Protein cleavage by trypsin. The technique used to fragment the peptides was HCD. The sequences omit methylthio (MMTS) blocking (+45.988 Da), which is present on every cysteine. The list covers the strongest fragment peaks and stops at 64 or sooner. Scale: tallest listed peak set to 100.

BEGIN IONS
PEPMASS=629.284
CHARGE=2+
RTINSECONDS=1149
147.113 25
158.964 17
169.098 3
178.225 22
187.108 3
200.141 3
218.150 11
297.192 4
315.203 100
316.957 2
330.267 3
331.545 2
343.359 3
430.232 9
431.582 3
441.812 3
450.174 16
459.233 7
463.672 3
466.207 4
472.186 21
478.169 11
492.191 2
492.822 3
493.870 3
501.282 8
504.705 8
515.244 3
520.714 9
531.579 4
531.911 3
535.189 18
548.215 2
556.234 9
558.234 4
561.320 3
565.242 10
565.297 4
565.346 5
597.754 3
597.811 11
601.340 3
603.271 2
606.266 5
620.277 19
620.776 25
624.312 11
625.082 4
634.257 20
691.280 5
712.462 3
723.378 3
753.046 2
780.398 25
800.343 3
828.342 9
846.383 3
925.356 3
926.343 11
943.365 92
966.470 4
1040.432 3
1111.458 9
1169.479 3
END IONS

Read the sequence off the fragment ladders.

The precursor at m/z 629.284, charge 2+, has a neutral mass of 1256.553 Da.

y series from the C-terminal end, starting value H2O + H+ (19.018):
y1 147.113: +128.095 = K
y2 218.150: +71.037 = A
y3 315.203: +97.053 = P
y4 430.232: +115.029 = D
y6 624.312: +194.080 = perhaps G + H (order unknown)
y7 723.378: +99.066 = V
y8 780.398: +57.020 = G
The whole peptide (MH+) lies 477.16 above the last y ion, matching residues left unassigned

Start at 1.007 (a proton) and follow the b series from the N-terminus:
b? 478.169: +477.162 = residues left unassigned
b? 535.189: +57.020 = G
b? 634.257: +99.068 = V
b? 691.280: +57.023 = G
b? 828.342: +137.062 = H
b? 943.365: +115.023 = D
b? 1111.458: +168.093 = perhaps A + P (order unknown)
From the last b ion to the whole peptide (MH+, less water): 128.09 = K

From these steps alone: [gap 477.162]GVGHDPAK.

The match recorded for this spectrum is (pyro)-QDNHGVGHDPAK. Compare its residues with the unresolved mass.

- (pyro)-QDNH: calculated 477.161, observed 477.162
Its calculated mass is 1256.553 Da, and the precursor gives 1256.553.

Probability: 99%
Interpreted peaks: 147.113 [y1]; 169.098 [internal PA]; 200.141 [y2-H2O]; 218.150 [y2]; 297.192 [y3-H2O]; 315.203 [y3]; 430.232 [y4]; 450.174 [a4]; 459.233 [y9++]; 463.672 [b9-NH3++]; 472.186 [b9++]; 478.169 [b4]; 520.714 [b10++]; 535.189 [b5]; 556.234 [b11++]; 606.266 [a6]; 620.277 [parent-H2O++]; 620.776 [parent-NH3++]; 624.312 [y6]; 634.257 [b6]; 691.280 [b7]; 723.378 [y7]; 780.398 [y8]; 800.343 [a8]; 828.342 [b8]; 925.356 [b9-H2O]; 926.343 [b9-NH3]; 943.365 [b9]; 1111.458 [b11]